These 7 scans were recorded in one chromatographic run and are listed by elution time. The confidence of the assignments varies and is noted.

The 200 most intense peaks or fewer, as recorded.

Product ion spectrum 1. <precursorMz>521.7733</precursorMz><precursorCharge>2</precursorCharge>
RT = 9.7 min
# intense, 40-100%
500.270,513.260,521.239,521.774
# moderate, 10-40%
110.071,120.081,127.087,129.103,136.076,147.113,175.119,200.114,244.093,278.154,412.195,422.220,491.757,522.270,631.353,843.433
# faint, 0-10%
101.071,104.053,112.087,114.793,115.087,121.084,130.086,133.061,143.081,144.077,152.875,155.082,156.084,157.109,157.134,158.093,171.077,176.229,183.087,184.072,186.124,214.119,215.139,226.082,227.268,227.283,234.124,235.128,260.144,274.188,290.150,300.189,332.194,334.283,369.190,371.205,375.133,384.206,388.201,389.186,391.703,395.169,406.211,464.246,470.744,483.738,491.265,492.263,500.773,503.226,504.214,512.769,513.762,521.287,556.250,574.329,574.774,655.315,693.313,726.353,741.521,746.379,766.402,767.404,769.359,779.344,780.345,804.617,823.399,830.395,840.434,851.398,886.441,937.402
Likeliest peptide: (carb)-RPDGSVNVR
Conf.: 0.85
Close rivals: anything else, 0.15
Interpreted peaks: 175.119 y1, 274.188 y2, 574.329 y5, 631.353 y6, 746.379 y7, 843.433 y8, 422.220 y8²⁺, 200.114 b1, 412.195 b3, 556.250 b5, 655.315 b6, 769.359 b7, 157.109 y1-H2O, 158.093 y1-NH3, 371.205 y3-NH3, 395.169 b3-NH3, 851.398 b8-NH3, 512.769 prec-H2O²⁺, 513.260 prec-NH3²⁺, 521.774 prec²⁺, 112.087 R-NH3 immonium, 513.762 prec-NH3²⁺ isotope

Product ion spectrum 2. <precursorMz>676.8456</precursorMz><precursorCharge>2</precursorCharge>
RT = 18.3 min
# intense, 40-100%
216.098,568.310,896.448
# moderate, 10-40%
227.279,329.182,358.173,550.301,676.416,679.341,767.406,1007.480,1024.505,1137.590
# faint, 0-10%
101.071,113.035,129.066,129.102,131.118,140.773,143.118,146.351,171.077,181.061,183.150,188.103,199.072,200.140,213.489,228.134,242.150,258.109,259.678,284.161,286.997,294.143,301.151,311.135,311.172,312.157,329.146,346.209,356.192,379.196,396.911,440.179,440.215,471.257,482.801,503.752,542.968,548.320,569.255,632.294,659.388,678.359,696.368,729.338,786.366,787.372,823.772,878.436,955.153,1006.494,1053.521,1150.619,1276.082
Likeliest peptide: TNLQEAQPLGN(-nh3)GK
Conf.: 0.75
Close rivals: anything else, 0.25
Interpreted peaks: 301.151 y3, 358.173 y4, 471.257 y5, 568.310 y6, 696.368 y7, 767.406 y8, 896.448 y9, 1024.505 y10, 1137.590 y11, 216.098 b2, 329.182 b3, 129.102 y1-H2O, 679.341 y7-NH3, 878.436 y9-H2O, 1006.494 y10-H2O, 1007.480 y10-NH3, 503.752 y10-H2O²⁺, 199.072 b2-NH3, 311.172 b3-H2O, 312.157 b3-NH3, 440.215 b4-NH3, 569.255 b5-NH3, 188.103 a2, 200.140 int NL-CO, 228.134 int NL, 242.150 int LQ, 258.109 int QE, 311.135 int QEA-H2O, 329.146 int QEA, 356.192 int NLQ, 101.071 Q immonium

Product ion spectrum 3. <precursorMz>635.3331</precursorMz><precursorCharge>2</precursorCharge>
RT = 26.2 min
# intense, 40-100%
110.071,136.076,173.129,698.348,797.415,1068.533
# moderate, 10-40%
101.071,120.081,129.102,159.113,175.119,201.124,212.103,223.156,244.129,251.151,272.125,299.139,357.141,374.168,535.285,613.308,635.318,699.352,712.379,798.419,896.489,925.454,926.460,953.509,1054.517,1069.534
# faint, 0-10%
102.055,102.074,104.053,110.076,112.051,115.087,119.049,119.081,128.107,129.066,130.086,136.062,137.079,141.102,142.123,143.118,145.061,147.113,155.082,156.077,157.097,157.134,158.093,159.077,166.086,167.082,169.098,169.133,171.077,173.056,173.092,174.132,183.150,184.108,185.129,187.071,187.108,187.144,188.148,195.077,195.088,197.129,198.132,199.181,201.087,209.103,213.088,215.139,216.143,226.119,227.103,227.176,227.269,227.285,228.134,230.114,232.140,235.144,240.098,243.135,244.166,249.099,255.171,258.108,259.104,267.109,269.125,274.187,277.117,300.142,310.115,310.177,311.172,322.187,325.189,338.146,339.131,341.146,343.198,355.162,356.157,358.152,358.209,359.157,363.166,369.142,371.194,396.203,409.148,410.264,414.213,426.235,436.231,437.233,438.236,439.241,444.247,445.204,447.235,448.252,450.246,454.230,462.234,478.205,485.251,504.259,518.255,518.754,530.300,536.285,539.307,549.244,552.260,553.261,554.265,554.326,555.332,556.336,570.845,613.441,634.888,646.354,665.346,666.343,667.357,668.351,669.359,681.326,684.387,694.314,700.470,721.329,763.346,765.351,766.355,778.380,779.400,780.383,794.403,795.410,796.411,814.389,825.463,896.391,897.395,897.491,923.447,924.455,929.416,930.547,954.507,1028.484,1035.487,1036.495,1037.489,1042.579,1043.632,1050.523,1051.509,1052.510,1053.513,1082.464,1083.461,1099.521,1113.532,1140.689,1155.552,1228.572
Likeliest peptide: HIYAQVIAPNGS
Conf.: 0.95
Interpreted peaks: 277.117 y3, 374.168 y4, 445.204 y5, 251.151 b2, 414.213 b3, 485.251 b4, 613.308 b5, 712.379 b6, 825.463 b7, 145.061 y2-H2O, 259.104 y3-H2O, 356.157 y4-H2O, 357.141 y4-NH3, 396.203 b3-H2O, 223.156 a2, 684.387 a6, 269.125 int PNG, 363.166 int YAQ, 462.234 int YAQV, 101.071 Q immonium, 110.071 H immonium, 136.076 Y immonium, 102.074 Q immonium isotope, 137.079 Y immonium isotope

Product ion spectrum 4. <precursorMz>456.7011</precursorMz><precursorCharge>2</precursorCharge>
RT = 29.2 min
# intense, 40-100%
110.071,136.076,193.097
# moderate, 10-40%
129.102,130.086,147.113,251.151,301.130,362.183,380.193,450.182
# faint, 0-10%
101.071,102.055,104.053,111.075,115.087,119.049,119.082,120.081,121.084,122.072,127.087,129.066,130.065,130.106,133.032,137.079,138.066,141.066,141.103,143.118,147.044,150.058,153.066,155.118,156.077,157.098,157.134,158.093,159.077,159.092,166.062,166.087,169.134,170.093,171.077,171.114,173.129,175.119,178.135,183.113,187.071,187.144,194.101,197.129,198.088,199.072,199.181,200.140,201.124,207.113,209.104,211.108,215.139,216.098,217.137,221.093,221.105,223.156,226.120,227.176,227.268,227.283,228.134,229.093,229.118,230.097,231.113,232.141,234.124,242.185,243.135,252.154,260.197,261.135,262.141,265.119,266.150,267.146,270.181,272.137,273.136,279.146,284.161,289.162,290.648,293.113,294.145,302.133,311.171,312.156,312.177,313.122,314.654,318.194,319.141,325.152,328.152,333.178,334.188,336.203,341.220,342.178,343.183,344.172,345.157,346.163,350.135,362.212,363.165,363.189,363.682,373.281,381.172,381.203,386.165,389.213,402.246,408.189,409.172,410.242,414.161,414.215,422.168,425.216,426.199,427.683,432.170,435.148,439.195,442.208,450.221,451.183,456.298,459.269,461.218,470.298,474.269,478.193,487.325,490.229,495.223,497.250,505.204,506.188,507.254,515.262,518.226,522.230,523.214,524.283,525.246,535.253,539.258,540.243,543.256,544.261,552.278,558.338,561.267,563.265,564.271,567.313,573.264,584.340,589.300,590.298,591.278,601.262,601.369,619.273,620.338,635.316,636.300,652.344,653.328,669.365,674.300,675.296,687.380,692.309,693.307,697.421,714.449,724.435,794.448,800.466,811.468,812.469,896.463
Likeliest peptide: GYELHYM
Conf.: 0.65
Close rivals: anything else, 0.35
Interpreted peaks: 150.058 y1, 313.122 y2, 450.182 y3, 563.265 y4, 692.309 y5, 221.093 b2, 350.135 b3, 432.170 y3-H2O, 674.300 y5-H2O, 193.097 a2, 215.139 int EL-CO, 223.156 int LH-CO, 243.135 int EL, 251.151 int LH, 265.119 int YE-CO, 273.136 int HY-CO, 293.113 int YE, 301.130 int HY, 362.183 int ELH-H2O, 380.193 int ELH, 414.215 int LHY, 543.256 int YELH, 102.055 E immonium, 104.053 M immonium, 110.071 H immonium, 136.076 Y immonium, 111.075 H immonium isotope, 137.079 Y immonium isotope, 194.101 a2 isotope, 252.154 int LH isotope, 302.133 int HY isotope, 363.189 int ELH-H2O isotope, 451.183 y3 isotope, 544.261 int YELH isotope, 564.271 y4 isotope, 693.307 y5 isotope

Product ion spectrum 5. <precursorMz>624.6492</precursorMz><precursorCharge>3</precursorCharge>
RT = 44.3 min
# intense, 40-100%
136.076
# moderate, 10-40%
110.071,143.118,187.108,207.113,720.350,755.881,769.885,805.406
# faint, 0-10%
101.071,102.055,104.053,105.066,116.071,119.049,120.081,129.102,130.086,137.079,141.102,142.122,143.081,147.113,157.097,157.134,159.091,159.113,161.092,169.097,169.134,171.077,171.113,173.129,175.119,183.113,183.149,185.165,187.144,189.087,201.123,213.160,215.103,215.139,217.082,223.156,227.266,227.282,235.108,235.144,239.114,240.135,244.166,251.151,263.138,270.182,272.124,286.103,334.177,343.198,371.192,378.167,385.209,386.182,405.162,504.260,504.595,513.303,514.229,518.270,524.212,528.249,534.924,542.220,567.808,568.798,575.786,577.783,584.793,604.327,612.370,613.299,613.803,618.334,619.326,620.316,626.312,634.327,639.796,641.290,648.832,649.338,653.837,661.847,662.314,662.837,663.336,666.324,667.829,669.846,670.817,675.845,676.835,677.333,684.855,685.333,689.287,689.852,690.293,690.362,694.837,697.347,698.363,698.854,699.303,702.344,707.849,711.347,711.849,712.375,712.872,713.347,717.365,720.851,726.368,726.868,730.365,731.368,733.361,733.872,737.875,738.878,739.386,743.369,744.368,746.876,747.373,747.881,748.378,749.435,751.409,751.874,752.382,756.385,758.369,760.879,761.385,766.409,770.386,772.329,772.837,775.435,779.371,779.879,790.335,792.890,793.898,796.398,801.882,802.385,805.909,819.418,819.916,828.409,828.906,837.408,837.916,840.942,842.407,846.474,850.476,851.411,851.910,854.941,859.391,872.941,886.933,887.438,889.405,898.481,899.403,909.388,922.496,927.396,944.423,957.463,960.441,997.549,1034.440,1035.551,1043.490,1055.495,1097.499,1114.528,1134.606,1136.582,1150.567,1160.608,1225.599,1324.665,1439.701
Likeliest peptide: LGVDVYAVST(-h2o)DTHFTHK
Conf.: 0.10
Close rivals: LGVDVYAVSTD(-h2o)THFTHK, 0.10; LGVDVYAVSTDTHFT(-h2o)HK, 0.10; LGVDVYAVSTDT(-h2o)HFTHK, 0.10; anything else, 0.60
Interpreted peaks for the leading candidate: 147.113 y1, 1055.495 y9, 528.249 y9²⁺, 577.783 y10²⁺, 1225.599 y11, 613.299 y11²⁺, 694.837 y12²⁺, 801.882 y14²⁺, 534.924 y14³⁺, 851.411 y15²⁺, 171.113 b2, 270.182 b3, 385.209 b4, 744.368 b14²⁺, 129.102 y1-H2O, 130.086 y1-NH3, 842.407 y15-H2O²⁺, 143.118 a2, 272.124 int GVD, 286.103 int ST(-h2o)D, 334.177 int VYA, 371.192 int GVDV, 378.167 int DVY, 386.182 int THF, 110.071 H immonium, 120.081 F immonium, 136.076 Y immonium, 137.079 Y immonium isotope, 613.803 y11²⁺ isotope, 802.385 y14²⁺ isotope, 851.910 y15²⁺ isotope

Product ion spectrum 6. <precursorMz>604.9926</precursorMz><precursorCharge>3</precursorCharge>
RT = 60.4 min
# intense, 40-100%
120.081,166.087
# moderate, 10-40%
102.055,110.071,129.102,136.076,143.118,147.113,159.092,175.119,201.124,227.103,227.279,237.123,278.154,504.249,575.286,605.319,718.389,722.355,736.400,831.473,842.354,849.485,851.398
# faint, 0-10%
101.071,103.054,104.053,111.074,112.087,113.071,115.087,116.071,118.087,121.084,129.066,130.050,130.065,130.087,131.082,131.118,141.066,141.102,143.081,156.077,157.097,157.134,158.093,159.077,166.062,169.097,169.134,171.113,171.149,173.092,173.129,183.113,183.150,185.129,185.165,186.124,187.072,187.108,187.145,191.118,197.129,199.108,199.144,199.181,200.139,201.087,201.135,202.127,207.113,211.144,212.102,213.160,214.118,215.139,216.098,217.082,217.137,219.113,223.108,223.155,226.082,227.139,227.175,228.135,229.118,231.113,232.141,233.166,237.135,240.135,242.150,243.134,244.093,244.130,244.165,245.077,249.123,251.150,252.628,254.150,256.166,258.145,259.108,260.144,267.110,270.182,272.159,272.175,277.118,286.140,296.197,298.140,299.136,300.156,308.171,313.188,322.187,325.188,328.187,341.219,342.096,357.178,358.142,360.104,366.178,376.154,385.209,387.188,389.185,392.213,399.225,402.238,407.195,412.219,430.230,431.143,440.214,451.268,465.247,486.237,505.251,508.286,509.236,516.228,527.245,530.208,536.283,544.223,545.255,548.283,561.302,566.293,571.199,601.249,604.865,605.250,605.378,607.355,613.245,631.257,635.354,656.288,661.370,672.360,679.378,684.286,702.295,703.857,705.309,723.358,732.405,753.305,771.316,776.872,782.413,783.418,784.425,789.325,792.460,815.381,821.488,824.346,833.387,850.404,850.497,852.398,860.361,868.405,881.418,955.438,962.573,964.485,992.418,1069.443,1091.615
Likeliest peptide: GIVEHVTLLEFAPEMK
Conf.: 0.75
Close rivals: GLVEHVTLLEFAPEMK, 0.20
Interpreted peaks for the leading candidate: 147.113 y1, 278.154 y2, 407.195 y3, 504.249 y4, 252.628 y4²⁺, 575.286 y5, 722.355 y6, 851.398 y7, 964.485 y8, 171.113 b2, 270.182 b3, 399.225 b4, 536.283 b5, 635.354 b6, 736.400 b7, 849.485 b8, 962.573 b9, 1091.615 b10, 129.102 y1-H2O, 130.087 y1-NH3, 260.144 y2-H2O, 389.185 y3-H2O, 486.237 y4-H2O, 833.387 y7-H2O, 718.389 b7-H2O, 831.473 b8-H2O, 143.118 a2, 508.286 a5, 607.355 a6, 821.488 a8, 141.102 int AP-CO, 169.097 int AP, 173.129 int VT-CO, 183.113 int VT-H2O, 185.165 int IV-CO, 187.145 int TL-CO, 191.118 int FA-CO, 197.129 int TL-H2O, 199.108 int PE-CO, 199.181 int LL-CO, 201.124 int VT, 213.160 int IV, 215.139 int TL, 219.113 int FA, 227.103 int PE, 227.175 int LL, 229.118 int VE, 237.135 int HV, 243.134 int LE, 249.123 int EF-CO, 259.108 int EF-H2O, 267.110 int EH, 277.118 int EF, 298.140 int APE, 358.142 int PEM, 366.178 int VEH, 451.268 int HVTL, 465.247 int VEHV, 102.055 E immonium, 104.053 M immonium, 110.071 H immonium, 120.081 F immonium, 111.074 H immonium isotope, 121.084 F immonium isotope, 202.127 int VT isotope, 505.251 y4 isotope, 723.358 y6 isotope, 852.398 y7 isotope

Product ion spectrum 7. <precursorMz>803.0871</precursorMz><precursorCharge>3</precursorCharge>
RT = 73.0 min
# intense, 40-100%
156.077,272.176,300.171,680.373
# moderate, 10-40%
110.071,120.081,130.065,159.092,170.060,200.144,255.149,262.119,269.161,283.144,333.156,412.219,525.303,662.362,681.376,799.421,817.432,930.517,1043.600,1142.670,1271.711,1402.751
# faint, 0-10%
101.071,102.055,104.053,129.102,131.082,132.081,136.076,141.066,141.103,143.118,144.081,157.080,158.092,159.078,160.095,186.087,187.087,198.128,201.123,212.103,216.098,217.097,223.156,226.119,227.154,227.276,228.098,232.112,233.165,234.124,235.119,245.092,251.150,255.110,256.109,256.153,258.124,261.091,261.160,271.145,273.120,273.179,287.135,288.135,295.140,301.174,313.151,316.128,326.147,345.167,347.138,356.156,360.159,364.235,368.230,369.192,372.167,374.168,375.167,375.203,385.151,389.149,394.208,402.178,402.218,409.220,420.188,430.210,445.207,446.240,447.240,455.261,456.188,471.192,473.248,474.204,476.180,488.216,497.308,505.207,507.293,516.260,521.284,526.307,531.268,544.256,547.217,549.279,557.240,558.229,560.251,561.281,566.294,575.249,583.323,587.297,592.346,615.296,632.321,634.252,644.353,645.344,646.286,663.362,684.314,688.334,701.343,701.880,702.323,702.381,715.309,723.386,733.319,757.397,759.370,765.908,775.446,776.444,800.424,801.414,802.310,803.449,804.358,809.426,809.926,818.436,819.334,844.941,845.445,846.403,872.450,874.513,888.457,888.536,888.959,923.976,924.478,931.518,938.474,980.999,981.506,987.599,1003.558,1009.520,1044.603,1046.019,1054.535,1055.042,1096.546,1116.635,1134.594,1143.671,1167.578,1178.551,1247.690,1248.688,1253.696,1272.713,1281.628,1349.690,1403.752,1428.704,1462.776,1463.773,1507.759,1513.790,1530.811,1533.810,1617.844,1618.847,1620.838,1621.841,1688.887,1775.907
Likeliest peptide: WLFNASASQMEVLIHPQSVIH
Conf.: 0.90
Interpreted peaks: 156.077 y1, 269.161 y2, 368.230 y3, 455.261 y4, 583.323 y5, 680.373 y6, 817.432 y7, 409.220 y7²⁺, 930.517 y8, 1043.600 y9, 1142.670 y10, 1271.711 y11, 1402.751 y12, 701.880 y12²⁺, 1530.811 y13, 765.908 y13²⁺, 1617.844 y14, 809.426 y14²⁺, 1688.887 y15, 844.941 y15²⁺, 1775.907 y16, 888.457 y16²⁺, 923.976 y17²⁺, 980.999 y18²⁺, 1054.535 y19²⁺, 300.171 b2, 447.240 b3, 561.281 b4, 632.321 b5, 251.150 y2-H2O, 566.294 y5-NH3, 662.362 y6-H2O, 799.421 y7-H2O, 1253.696 y11-H2O, 1513.790 y13-NH3, 757.397 y13-NH3²⁺, 1046.019 y19-NH3²⁺, 544.256 b4-NH3, 615.296 b5-NH3, 701.343 b6-H2O, 702.323 b6-NH3, 272.176 a2, 131.082 int AS-CO, 141.066 int AS-H2O, 158.092 int NA-CO, 159.078 int AS, 186.087 int NA, 216.098 int SQ, 226.119 int PQ, 233.165 int LF-CO, 234.124 int FN-CO, 235.119 int HP, 255.110 int NAS-H2O, 261.091 int ME, 261.160 int LF, 262.119 int FN, 273.120 int NAS, 287.135 int ASQ, 295.140 int PQS-H2O, 313.151 int PQS, 333.156 int FNA, 347.138 int SQM, 360.159 int MEV, 364.235 int LIH, 374.168 int SASQ, 375.203 int LFN, 389.149 int QME, 412.219 int PQSV, 420.188 int FNAS, 446.240 int LFNA, 476.180 int SQME, 488.216 int QMEV, 525.303 int PQSVI, 101.071 Q immonium, 102.055 E immonium, 104.053 M immonium, 110.071 H immonium, 120.081 F immonium, 159.092 W immonium, 157.080 y1 isotope, 160.095 W immonium isotope, 273.179 a2 isotope, 301.174 b2 isotope, 526.307 int PQSVI isotope, 663.362 y6-H2O isotope, 681.376 y6 isotope, 702.381 y12²⁺ isotope, 800.424 y7-H2O isotope, 809.926 y14²⁺ isotope, 818.436 y7 isotope, 845.445 y15²⁺ isotope, 888.959 y16²⁺ isotope, 924.478 y17²⁺ isotope, 931.518 y8 isotope, 981.506 y18²⁺ isotope, 1044.603 y9 isotope, 1055.042 y19²⁺ isotope, 1143.671 y10 isotope, 1272.713 y11 isotope, 1403.752 y12 isotope, 1618.847 y14 isotope

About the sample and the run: Proteolysis was carried out with trypsin. For these spectra the fragmentation method was HCD.